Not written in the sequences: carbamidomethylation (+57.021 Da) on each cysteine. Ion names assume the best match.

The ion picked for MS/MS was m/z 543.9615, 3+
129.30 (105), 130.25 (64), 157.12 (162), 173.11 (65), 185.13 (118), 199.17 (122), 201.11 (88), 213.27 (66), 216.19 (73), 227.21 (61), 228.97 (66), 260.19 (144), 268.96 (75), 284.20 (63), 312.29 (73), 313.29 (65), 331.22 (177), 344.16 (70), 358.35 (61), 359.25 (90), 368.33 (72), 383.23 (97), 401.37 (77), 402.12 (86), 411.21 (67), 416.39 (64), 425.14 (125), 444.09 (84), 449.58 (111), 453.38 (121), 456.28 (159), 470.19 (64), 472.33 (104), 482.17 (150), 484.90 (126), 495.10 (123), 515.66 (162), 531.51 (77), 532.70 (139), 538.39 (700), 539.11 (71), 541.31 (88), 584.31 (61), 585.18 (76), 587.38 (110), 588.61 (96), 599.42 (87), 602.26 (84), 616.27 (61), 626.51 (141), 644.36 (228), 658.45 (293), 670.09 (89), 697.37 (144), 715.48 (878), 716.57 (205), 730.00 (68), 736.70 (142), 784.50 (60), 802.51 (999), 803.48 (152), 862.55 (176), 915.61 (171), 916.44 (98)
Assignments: y_8 (802.51), y_7 (715.48), precursor-H2O^3+ (538.39), y_6 (658.45), b_7 (644.36), y_7 iso1 (716.57), y_9 (915.61), a_2 (157.12), y_8 iso1 (803.48), y_2 (260.19), b_8-H2O (697.37), b_2 (185.13), y_5 (587.38), y_4 (472.33), y_9 iso1 (916.44), y_3 (359.25), y_8^2+ (402.12), y_8-H2O (784.50)
Peptide candidates:
1. IAGSADEALSGADLVLK [99%]
Modifications: none
Formula: C70H120N18O26
Calculated mass: 1628.8621 Da
Error: +0.3 ppm
Intensity explained: 52%
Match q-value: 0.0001
Organism: Methylorubrum extorquens
Observed mass: 1628.863 Da
Residues whose order the peaks leave open: I1-A2, G3-E7, L16-K17

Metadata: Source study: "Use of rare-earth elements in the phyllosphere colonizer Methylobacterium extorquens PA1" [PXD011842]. The sample was prepared from Methylorubrum extorquens PA1. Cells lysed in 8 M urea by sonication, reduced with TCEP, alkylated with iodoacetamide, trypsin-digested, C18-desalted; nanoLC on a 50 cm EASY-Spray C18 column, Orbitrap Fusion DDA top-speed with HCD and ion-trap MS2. The sample: strain: PA1; material: bacterial cells; setting: in planta (Arabidopsis thaliana phyllosphere). Proteins were subjected to digestion with trypsin. Instrument and fragmentation method: Orbitrap Fusion, HCD. Fragments were measured at unit resolution, so match them within 0.5 m/z.